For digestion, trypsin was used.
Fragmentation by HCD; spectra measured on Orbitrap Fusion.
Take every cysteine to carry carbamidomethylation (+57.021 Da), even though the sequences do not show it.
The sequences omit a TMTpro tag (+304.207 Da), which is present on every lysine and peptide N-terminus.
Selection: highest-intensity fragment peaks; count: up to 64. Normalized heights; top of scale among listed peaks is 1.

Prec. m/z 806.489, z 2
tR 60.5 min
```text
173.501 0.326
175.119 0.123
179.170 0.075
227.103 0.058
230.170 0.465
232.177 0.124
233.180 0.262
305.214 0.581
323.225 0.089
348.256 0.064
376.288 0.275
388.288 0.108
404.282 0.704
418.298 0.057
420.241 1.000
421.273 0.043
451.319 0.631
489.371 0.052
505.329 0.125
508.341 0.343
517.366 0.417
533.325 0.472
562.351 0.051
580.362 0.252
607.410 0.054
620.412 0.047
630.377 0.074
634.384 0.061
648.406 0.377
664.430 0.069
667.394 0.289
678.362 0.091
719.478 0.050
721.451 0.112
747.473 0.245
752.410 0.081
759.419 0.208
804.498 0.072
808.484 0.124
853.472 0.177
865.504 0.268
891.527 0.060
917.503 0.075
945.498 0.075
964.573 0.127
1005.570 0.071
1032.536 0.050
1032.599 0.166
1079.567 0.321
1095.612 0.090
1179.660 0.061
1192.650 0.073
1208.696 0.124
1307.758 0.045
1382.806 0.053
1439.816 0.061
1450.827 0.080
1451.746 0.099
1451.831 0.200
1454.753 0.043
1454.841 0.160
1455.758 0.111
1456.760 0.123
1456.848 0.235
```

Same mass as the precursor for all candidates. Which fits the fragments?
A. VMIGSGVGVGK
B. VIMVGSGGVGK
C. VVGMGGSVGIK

B, that is, VIMVGSGGVGK. Looking at matched b and y ions, we get 9 for A, 17 for B and 3 for C.

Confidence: 0.99
Fragment annotation:
b(1)+ 404.28
y(1)+ 451.32
tag ion 305.21
b(2)+ 517.37
b(3)+ 648.41
y(2)+ 508.34
a(1)+ 376.29
y(7)+ 865.50
b(4)+ 747.47
y(8)+ 964.57
y(6)+ 808.48
y(10)+ 1208.70
y(5)+ 721.45
y(9)+ 1095.61
b(5)+ 804.50
b(8)+ 1005.57
y(4)+ 664.43
b(6)+ 891.53
y(3)+ 607.41
a(2)+ 489.37
a(4)+ 719.48
a(3)+ 620.41